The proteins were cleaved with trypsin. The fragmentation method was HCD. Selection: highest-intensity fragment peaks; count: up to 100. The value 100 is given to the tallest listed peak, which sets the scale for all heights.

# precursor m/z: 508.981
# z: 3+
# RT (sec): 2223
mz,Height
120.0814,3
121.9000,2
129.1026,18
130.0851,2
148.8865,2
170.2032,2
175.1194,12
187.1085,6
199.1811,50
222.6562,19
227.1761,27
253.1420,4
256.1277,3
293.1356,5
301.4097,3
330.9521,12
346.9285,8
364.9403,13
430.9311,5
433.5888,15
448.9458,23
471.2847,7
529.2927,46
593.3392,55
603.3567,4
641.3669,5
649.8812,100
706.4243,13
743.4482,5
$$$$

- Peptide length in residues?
  13 residues.

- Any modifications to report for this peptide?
  No, none.

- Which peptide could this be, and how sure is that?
  LIIKAQLGEDIRR - 99%

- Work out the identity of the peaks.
  y1: 175.1194
a2: 199.1811
y3++: 222.6562
b2: 227.1761
y11+++: 433.5888
y12+++: 471.2847
y9++: 529.2927
y10++: 593.3392
y11-NH3++: 641.3669
y11++: 649.8812
y12++: 706.4243